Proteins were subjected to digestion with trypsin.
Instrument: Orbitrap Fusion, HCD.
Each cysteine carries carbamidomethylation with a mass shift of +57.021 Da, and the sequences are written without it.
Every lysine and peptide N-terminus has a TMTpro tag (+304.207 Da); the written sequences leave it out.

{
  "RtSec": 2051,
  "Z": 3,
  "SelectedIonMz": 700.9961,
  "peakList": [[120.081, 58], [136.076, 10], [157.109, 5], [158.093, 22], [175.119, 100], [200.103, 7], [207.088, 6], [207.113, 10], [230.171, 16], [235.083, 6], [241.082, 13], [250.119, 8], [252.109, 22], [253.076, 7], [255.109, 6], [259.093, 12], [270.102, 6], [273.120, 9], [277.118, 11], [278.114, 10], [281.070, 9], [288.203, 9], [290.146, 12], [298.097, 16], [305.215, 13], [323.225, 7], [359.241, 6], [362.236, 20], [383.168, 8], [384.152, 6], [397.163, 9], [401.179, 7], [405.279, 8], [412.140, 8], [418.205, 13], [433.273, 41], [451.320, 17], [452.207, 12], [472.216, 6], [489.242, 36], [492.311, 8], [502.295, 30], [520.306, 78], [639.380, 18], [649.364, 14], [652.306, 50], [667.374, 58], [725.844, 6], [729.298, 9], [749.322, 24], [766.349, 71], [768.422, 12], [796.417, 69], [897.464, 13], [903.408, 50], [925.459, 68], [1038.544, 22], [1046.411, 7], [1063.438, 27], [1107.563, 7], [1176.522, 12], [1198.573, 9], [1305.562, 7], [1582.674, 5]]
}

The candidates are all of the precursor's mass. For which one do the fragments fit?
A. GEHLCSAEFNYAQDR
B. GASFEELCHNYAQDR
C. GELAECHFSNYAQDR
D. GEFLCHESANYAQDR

Answer: B
Matched b and y ion counts: 7 for A, 19 for B, 8 for C and 7 for D.

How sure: 99%
Marked peaks: 120.081 Imm-F; 136.076 Imm-Y; 157.109 y_1-H2O+; 158.093 y_1-NH3+; 175.119 y_1+; 200.103 int AQ; 241.082 int EE-H2O; 250.119 int NY-CO; 252.109 int HN; 259.093 int EE; 270.102 int CH-CO; 273.120 y_2-NH3+; 277.118 int FE; 278.114 int NY; 290.146 y_2+; 298.097 int CH; 305.215 tag ion; 362.236 b_1+; 401.179 y_3-NH3+; 405.279 a_2+; 412.140 int CHN; 418.205 y_3+; 433.273 b_2+; 452.207 y_7++; 472.216 y_4-NH3+; 489.242 y_4+; 492.311 a_3+; 502.295 b_3-H2O+; 520.306 b_3+; 639.380 a_4+; 649.364 b_4-H2O+; 652.306 y_5+; 667.374 b_4+; 749.322 y_6-NH3+; 766.349 y_6+; 768.422 a_5+; 796.417 b_5+; 897.464 a_6+; 903.408 y_7+; 925.459 b_6+; 1038.544 b_7+; 1046.411 y_8-NH3+; 1063.438 y_8+; 1176.522 y_9+; 1198.573 b_8+; 1305.562 y_10+